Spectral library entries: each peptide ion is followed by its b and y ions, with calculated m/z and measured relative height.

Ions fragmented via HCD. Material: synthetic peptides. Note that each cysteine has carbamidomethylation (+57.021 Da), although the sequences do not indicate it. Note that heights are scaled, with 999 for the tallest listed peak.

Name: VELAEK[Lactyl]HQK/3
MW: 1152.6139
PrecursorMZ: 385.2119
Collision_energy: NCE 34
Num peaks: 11
147.113 497 y1
229.118 360 b2
275.171 222 y2
306.677 105 y4 2+
371.198 95 y5 2+
406.717 357 y6 2+
412.230 598 y3
612.346 517 y4
741.389 465 y5
742.398 222 b6
812.426 999 y6

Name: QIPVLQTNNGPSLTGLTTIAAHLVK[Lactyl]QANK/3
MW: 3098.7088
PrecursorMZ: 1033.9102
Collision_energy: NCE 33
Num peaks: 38
147.113 190 y1
242.150 561 b2
261.156 307 y2
332.193 335 y3
339.203 175 b3
438.271 774 b4
460.251 280 y4
505.293 130 y8 2+
551.355 128 b5
632.872 59 y11 2+
660.367 691 y5
679.414 90 b6
733.920 127 y13 2+
759.436 504 y6
790.462 70 y14 2+
818.973 155 y15 2+
869.497 323 y16 2+
872.520 434 y7
926.039 158 y17 2+
1009.579 792 y8
1018.081 527 y19 2+
1046.592 631 y20 2+
1080.616 627 y9
1103.613 368 y21 2+
1151.653 999 y10
1160.635 233 y22 2+
1211.158 528 y23 2+
1220.682 73 b24 2+
1264.737 380 y11
1275.188 163 y24 2+
1331.730 308 y25 2+
1365.785 480 y12
1429.790 438 y27 2+
1466.833 622 y13
1579.917 158 y14
1636.938 414 y15
1737.986 392 y16
1938.102 90 y18

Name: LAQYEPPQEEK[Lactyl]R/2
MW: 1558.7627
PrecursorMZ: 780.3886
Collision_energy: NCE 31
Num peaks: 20
175.119 999 y1
185.128 108 b2
313.187 219 b3
375.235 42 y2
429.719 27 y6 2+
476.250 106 b4
478.246 233 y7 2+
504.278 58 y3
605.293 106 b5
633.320 59 y4
693.333 24 b11 2+
761.379 55 y5
799.398 11 b7
858.432 116 y6
955.484 937 y7
1056.500 3 b9
1084.527 114 y8
1247.590 145 y9
1375.649 4 y10
1385.658 10 b11

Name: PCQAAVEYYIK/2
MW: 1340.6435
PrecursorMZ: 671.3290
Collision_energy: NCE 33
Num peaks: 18
147.113 499 y1
258.091 999 b2
260.197 338 y2
386.149 436 b3
423.260 256 y3
457.186 255 b4
528.224 219 b5
586.324 393 y4
627.292 165 b6
715.366 349 y5
756.334 304 b7
814.435 229 y6
885.472 330 y7
919.398 183 b8
956.509 498 y8
1082.461 47 b9
1084.567 444 y9
1244.598 308 y10

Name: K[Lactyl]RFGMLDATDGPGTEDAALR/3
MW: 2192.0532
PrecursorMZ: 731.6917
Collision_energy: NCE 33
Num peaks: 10
175.119 498 y1
288.203 100 y2
545.304 152 y5
561.314 22 b4
692.355 475 b5
805.439 524 b6
845.391 72 y17 2+
920.466 999 b7
986.490 31 y10
1202.565 47 y12

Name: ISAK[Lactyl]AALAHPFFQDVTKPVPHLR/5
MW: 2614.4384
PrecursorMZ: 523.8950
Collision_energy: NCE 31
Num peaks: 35
175.119 206 y1
201.123 122 b2
261.661 4 y4 2+
272.160 85 b3
288.203 151 y2
311.195 165 y5 2+
349.554 18 y9 3+
359.722 23 y6 2+
423.769 29 y7 2+
468.269 16 b9 2+
474.293 13 y8 2+
522.315 51 y4
523.827 999 y9 2+
560.979 28 y14 3+
614.351 9 b6
621.383 9 y5
668.039 34 y17 3+
691.718 76 y18 3+
715.397 76 y19 3+
718.436 126 y6
718.904 20 y12 2+
727.893 9 b13 2+
782.102 50 y20 3+
785.407 8 b14 2+
792.438 2 y13 2+
840.965 77 y14 2+
846.531 2 y7
909.494 3 y15 2+
935.531 2 b9
945.013 26 y16 2+
947.578 11 y8
949.512 1 b17 2+
1046.647 2 y9
1161.674 4 y10
1680.922 3 y14

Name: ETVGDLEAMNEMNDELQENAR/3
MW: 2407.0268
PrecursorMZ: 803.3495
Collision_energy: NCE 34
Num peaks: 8
175.119 999 y1
231.098 128 b2
330.166 140 b3
360.199 96 y3
489.242 207 y4
617.300 236 y5
974.454 245 y8
1088.497 201 y9

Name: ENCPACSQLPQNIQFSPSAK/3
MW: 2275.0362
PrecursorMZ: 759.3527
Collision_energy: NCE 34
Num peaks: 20
147.113 238 y1
218.150 255 y2
244.093 112 b2
305.182 118 y3
402.235 735 y4
404.123 262 b3
489.267 439 y5
572.213 92 b5
608.820 310 y11 2+
636.335 468 y6
665.362 49 y12 2+
732.244 126 b6
764.394 488 y7
877.478 241 y8
947.335 154 b8
991.521 480 y9
1060.419 135 b9
1119.579 149 y10
1216.632 999 y11
1329.716 44 y12

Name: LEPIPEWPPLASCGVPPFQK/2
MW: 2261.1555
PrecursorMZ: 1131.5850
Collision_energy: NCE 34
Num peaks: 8
147.113 163 y1
243.134 218 b2
340.187 81 b3
616.345 999 y5
699.366 137 y13 2+
932.466 109 y8
1300.672 140 y12
1397.725 345 y13

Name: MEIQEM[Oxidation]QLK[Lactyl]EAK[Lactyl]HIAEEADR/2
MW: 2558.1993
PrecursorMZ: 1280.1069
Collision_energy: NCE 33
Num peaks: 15
175.119 634 y1
261.090 735 b2
361.183 415 y3
374.174 207 b3
490.226 304 y4
619.268 245 y5
631.276 204 b5
690.305 971 y6
803.389 470 y7
810.386 188 b12 2+
940.448 999 y8
1140.564 414 y9
1211.601 475 y10
1340.644 436 y11
1540.760 408 y12

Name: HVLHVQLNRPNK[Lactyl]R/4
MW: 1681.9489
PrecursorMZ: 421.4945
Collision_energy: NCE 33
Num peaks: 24
175.119 217 y1
237.135 286 b2
244.142 189 b4 2+
245.143 12 y3 2+
293.669 21 y4 2+
350.219 346 b3
357.706 96 b6 2+
366.544 13 y8 3+
366.549 13 b9 3+
371.720 32 y5 2+
375.235 39 y2
428.741 110 y6 2+
445.253 168 y10 3+
471.269 15 b8 2+
482.948 13 y11 3+
485.283 464 y7 2+
487.278 255 b4
489.278 53 y3
549.312 999 y8 2+
549.320 999 b9 2+
586.331 361 y4
598.847 587 y9 2+
667.376 164 y10 2+
723.918 16 y11 2+